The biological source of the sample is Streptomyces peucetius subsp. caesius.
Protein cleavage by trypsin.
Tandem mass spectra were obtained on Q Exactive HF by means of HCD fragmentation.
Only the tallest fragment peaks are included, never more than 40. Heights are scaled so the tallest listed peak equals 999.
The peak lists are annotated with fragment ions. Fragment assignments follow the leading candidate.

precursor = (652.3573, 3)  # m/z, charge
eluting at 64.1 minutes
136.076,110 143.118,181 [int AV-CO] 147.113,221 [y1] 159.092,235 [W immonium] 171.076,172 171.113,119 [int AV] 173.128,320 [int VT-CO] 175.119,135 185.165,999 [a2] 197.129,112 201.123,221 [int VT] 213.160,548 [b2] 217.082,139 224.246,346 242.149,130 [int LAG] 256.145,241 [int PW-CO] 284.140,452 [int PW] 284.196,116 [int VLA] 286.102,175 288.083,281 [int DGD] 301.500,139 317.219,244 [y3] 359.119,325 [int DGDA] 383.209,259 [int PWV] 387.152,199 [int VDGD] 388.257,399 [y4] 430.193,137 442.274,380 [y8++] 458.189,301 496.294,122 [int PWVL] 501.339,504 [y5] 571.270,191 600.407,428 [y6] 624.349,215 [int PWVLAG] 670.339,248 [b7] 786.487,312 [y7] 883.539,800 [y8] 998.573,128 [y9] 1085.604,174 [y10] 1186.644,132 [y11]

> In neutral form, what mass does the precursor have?
1954.050 Da. Working: subtract the proton mass 1.00728 from the m/z, then multiply by 3.

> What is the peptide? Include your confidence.
- LVVDGDAVTSDPWVLAGIK, 0.99

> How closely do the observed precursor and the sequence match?
m/z (calc) = 652.3543; error = +4.6 ppm.

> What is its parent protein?
Large ribosomal subunit protein bL21 (rplU, A0ABY6I552), residues 40 to 58.

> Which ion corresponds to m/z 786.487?
m/z 786.487 is labelled y7, which refers to the last 7 residues (WVLAGIK), charge 1+.